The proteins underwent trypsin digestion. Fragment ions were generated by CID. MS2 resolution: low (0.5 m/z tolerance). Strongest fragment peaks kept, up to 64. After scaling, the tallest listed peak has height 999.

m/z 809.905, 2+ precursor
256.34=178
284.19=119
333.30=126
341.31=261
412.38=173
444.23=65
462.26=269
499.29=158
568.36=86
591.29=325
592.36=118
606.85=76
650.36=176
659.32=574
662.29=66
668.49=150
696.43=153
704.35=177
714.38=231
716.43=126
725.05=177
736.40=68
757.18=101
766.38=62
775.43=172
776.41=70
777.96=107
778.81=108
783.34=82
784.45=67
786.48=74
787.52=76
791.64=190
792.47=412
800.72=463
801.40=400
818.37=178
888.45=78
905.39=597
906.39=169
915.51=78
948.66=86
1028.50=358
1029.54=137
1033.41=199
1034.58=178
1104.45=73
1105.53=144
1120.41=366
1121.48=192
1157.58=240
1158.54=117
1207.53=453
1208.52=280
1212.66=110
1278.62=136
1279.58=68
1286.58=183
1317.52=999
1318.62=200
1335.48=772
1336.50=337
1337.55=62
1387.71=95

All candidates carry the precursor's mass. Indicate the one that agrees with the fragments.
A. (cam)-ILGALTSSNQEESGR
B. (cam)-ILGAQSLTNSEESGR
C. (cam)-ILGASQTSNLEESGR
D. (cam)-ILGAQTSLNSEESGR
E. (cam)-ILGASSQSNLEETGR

E, peptide (cam)-ILGASSQSNLEETGR. Compare the matched b and y ions: 11 for A, 10 for B, 11 for C, 10 for D and 24 for E.

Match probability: 90%
Matched peaks:
m/z 284.19: b2
m/z 333.30: y3
m/z 341.31: b3
m/z 412.38: b4
m/z 462.26: y4
m/z 499.29: b5
m/z 568.36: b6-H2O
m/z 591.29: y5
m/z 592.36: y5 13C
m/z 659.32: y13-H2O++
m/z 668.49: y13++
m/z 696.43: b7-H2O
m/z 704.35: y6
m/z 714.38: b7
m/z 725.05: y14++
m/z 783.34: b8-H2O
m/z 800.72: prec-H2O++
m/z 818.37: y7
m/z 888.45: y8-NH3
m/z 905.39: y8
m/z 906.39: y8 13C
m/z 915.51: b9
m/z 1028.50: b10
m/z 1029.54: b10 13C
m/z 1033.41: y9
m/z 1120.41: y10
m/z 1121.48: y10 13C
m/z 1157.58: b11
m/z 1158.54: b11 13C
m/z 1207.53: y11
m/z 1208.52: y11 13C
m/z 1278.62: y12
m/z 1279.58: y12 13C
m/z 1286.58: b12
m/z 1335.48: y13
m/z 1336.50: y13 13C
m/z 1387.71: b13